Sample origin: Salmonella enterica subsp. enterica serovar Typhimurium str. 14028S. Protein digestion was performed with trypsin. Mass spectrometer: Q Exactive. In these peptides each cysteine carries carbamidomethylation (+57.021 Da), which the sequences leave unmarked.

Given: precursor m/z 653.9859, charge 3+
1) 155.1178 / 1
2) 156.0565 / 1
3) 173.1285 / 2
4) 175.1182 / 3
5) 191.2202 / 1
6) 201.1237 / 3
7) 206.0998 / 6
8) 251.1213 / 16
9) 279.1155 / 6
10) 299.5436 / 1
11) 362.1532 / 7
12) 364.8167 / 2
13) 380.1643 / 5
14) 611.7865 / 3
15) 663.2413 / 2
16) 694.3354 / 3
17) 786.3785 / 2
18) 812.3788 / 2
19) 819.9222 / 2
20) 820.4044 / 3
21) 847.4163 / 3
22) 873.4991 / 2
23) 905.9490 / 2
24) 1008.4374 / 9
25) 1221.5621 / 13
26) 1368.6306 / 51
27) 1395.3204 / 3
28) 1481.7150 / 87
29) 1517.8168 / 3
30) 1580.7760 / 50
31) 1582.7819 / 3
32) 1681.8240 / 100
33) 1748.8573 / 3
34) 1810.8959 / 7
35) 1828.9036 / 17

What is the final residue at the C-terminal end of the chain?
Arginine [R].

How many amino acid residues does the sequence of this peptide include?
A total of 16 residues.

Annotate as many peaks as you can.
175.12 (y1 +R); 694.34 (y5); 1008.44 (y8 +PGC); 1221.56 (y10 +GR); 1368.63 (y11 +F); 1481.72 (y12 +I); 1580.78 (y13 +V); 1681.82 (y14 +T); 1828.90 (y15 +F); 279.12 (b2 +MF); 380.16 (b3 +T); 1810.90 (y15-H2O); 905.95 (y15-H2O 2+); 362.15 (b3-H2O); 251.12 (a2); 173.13 (TV-CO internal); 201.12 (TV internal)

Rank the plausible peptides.
1. MFTVIFGRPGCPYCVR	0.99